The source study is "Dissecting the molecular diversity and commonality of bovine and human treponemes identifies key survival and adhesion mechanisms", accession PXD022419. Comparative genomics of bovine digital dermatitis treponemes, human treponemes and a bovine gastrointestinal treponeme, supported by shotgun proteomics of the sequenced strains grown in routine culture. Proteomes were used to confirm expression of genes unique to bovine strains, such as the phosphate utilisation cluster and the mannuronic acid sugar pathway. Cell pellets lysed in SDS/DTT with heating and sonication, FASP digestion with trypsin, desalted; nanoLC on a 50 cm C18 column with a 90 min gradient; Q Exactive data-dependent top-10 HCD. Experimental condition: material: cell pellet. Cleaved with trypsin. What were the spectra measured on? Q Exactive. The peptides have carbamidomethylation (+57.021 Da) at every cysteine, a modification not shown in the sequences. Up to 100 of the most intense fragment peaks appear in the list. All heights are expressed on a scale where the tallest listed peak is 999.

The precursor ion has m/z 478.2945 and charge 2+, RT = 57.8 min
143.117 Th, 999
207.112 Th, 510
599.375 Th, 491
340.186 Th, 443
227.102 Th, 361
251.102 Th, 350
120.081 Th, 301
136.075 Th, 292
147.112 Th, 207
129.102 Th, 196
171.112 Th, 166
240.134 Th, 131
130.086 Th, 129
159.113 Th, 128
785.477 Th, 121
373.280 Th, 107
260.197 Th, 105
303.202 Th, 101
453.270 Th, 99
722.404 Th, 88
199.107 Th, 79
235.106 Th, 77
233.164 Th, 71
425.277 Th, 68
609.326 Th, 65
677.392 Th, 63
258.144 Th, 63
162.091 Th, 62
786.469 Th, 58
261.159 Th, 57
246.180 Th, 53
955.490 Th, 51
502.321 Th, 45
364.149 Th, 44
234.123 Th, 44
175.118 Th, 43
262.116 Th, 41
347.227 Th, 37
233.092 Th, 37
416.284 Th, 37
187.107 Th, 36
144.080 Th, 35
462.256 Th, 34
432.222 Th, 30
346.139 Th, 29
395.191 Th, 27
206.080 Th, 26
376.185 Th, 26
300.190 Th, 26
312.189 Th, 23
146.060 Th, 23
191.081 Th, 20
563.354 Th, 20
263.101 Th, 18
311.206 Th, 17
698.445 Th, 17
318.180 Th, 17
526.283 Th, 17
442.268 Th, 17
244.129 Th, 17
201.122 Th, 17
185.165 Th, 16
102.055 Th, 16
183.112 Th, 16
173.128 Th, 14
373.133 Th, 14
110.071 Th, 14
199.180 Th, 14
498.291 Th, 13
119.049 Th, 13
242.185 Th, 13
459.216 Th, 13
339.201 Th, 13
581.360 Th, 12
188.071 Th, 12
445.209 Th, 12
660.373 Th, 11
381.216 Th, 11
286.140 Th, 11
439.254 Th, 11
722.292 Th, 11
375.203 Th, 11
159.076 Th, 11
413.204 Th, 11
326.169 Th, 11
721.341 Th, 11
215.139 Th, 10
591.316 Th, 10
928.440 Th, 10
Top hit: GISVPELLK (very high, 99%)
Mods: none; Theoretical neutral mass: 954.5750 Da; Precursor mass error: -0.6 ppm; Explained intensity: 47%; Cleavages seen: 7 of 8; Observed mass: 954.574 Da
Ions assigned: a2 = 143.117, y5 = 599.375, int. PEL = 340.186, y1 = 147.112, y1-H2O = 129.102, b2 = 171.112, b3-H2O = 240.134, y1-NH3 = 130.086, y7 = 785.477, y3 = 373.280, y2 = 260.197, int. PELL = 453.270, b3 = 258.144, y4 = 502.321, y5++ = 300.190, y6 = 698.445, Imm-E = 102.055, y2-H2O = 242.185, b4-H2O = 339.201, y5-H2O = 581.360, int. VPEL = 439.254, int. SVPE = 413.204, int. VPE = 326.169
Likely also present: SFLFDTVK, charge 2, m/z 478.76; its peaks: b2 = 235.106, y2 = 246.180, y3 = 347.227, y4 = 462.256, y5 = 609.326, y6 = 722.404